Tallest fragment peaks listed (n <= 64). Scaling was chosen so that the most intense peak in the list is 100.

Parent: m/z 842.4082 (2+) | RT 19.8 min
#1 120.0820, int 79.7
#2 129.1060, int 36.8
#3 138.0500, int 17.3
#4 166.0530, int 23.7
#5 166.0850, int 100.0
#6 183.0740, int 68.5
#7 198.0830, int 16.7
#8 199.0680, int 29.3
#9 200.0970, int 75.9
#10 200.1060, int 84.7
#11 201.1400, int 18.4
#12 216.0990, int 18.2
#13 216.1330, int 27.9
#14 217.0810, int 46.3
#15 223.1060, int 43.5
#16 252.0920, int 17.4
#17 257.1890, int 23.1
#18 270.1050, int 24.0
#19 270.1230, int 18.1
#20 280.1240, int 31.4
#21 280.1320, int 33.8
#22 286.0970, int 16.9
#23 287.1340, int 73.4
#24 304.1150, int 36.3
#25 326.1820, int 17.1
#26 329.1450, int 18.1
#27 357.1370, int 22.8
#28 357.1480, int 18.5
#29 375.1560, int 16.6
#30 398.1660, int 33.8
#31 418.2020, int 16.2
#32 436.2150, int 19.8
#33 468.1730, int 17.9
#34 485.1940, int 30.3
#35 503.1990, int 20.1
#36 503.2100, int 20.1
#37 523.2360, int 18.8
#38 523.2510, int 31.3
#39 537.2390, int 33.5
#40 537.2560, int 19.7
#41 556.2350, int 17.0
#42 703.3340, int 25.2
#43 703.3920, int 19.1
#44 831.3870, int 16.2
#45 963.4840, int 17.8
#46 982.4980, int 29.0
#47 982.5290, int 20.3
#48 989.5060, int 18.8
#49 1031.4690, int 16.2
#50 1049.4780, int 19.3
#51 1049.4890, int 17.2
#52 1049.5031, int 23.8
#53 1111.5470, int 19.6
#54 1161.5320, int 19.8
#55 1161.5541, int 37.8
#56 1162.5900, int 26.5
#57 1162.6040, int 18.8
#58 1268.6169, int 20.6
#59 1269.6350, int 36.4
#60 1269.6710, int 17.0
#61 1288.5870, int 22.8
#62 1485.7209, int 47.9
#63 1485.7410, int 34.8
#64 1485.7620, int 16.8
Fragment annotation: 166.0850: y1; 223.1060: y2; 280.1320: y3; 436.2150: y5; 523.2510: y6; 982.4980: y10; 1268.6169: y13; 200.1060: b2; 287.1340: b3; 503.2100: b5; 1161.5541: b11; 183.0740: b2-NH3; 270.1050: b3-NH3; 398.1660: b4-H2O; 485.1940: b5-H2O; 556.2350: b6-H2O; 1031.4690: b10-NH3; 1288.5870: b13-NH3; 198.0830: int. QS-H2O; 199.0680: int. SE-H2O; 216.0990: int. QS; 216.1330: int. SK; 217.0810: int. SE; 286.0970: int. SES-H2O; 304.1150: int. SES; 375.1560: int. SESA; 120.0820: immonium F
Best candidate: AQSESAQSKMLSGVGGF 99%
Formula: C70H114N20O26S
Theoretical neutral mass: 1682.7934 Da
Precursor error: +5.0 ppm
Share of listed intensity explained: 53%
Bond coverage: 10 of 16
Protein match: HLA class II histocompatibility antigen, DR beta 5 chain (HLA-DRB5, Q30154)
Location: 219-235
Species: Homo sapiens
Precursor neutral mass: 1682.802 Da
Order not shown by the fragments: A1-Q2, A6-Q7, S8-L11, G13-V14

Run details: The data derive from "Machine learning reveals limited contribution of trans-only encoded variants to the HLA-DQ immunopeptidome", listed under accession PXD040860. The biological source of the sample is Homo sapiens. Experimental condition: run type: fraction series; strain: IHW09013; material: HLA-homozygous B lymphoblastoid cells; medium: RPMI with 15% fetal bovine serum and sodium pyruvate; extract: HLA-DQ-bound peptides (SPVL3 antibody affinity eluate); fraction: RP-HPLC fraction 22. Enzyme: none (no digestion step). MS instrument: TripleTOF 5600.